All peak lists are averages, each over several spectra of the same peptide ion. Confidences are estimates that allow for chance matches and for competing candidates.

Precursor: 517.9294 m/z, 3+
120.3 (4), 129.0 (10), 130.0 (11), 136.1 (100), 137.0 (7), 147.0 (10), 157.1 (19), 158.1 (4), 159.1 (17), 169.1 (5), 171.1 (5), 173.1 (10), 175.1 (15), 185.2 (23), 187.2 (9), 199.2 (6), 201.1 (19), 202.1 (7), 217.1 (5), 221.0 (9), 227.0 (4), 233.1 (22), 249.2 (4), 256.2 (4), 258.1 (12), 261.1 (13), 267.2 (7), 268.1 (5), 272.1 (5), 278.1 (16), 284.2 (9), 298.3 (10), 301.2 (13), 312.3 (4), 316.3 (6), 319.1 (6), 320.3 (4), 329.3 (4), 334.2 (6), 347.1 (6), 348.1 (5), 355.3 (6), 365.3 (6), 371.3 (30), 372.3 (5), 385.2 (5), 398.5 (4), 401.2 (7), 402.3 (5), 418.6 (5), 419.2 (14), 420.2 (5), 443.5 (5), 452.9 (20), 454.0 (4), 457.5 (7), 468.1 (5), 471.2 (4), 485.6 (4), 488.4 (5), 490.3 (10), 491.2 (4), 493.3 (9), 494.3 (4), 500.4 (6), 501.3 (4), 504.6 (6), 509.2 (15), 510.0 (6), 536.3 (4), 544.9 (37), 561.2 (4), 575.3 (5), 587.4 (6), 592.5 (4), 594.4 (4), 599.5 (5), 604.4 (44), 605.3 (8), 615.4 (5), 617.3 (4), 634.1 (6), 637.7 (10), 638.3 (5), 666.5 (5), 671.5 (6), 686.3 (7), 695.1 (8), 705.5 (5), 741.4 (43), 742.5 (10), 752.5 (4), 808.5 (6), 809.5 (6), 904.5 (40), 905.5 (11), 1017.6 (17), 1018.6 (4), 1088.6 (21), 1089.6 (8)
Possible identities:
* YNSVALYHNAMLR [0.99]
Modified residues: none
Calculated mass: 1550.7664 Da
Explained intensity: 52%
Bonds covered: 11 of 12
Peaks accounted for: 136.1 is imm. Y; 157.1 is y1-H2O; 175.1 is y1; 261.1 is b2-NH3; 278.1 is b2; 365.3 is b3; 371.3 is y6^2+; 419.2 is y3; 420.2 is y3 isotope; 452.9 is y7^2+; 490.3 is y4; 491.2 is y4 isotope; 509.2 is y8^2+; 544.9 is y9^2+; 594.4 is y10^2+; 604.4 is y5; 605.3 is y5 isotope; 637.7 is y11^2+; 695.1 is y12^2+; 741.4 is y6; 742.5 is y6 isotope; 904.5 is y7; 905.5 is y7 isotope; 1017.6 is y8; 1018.6 is y8 isotope; 1088.6 is y9; 1089.6 is y9 isotope

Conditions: The sample material stems from Zea mays. Fragment ions were generated by HCD. Low-resolution MS/MS; allow 0.5 m/z on fragment masses.